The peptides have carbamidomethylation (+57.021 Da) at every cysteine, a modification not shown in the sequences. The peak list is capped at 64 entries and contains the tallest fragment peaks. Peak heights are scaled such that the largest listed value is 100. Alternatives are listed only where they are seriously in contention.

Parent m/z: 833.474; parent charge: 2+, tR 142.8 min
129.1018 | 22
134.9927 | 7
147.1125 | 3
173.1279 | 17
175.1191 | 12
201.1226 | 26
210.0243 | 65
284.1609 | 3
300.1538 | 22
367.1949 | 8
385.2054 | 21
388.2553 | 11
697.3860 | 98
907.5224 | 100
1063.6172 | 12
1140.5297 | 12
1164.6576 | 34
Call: TVTTVTGVPLPPDQLK
Estimated confidence: very likely
Formula: C75H128N18O24
Bond coverage: 7 of 15
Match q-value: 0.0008
Protein's organism: Pseudomonas putida
Fragment annotation: 129.1018 -> y1-H2O | 147.1125 -> y1 | 173.1279 -> a2 | 201.1226 -> b2 | 284.1609 -> b3-H2O | 385.2054 -> b4-H2O | 388.2553 -> y3 | 697.3860 -> y6 | 907.5224 -> y8 | 1063.6172 -> y10 | 1164.6576 -> y11

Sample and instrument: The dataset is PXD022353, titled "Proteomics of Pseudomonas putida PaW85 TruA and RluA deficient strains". Sample: Pseudomonas putida KT2440. Enzyme: trypsin. Mass spectrometer used: LTQ Orbitrap XL.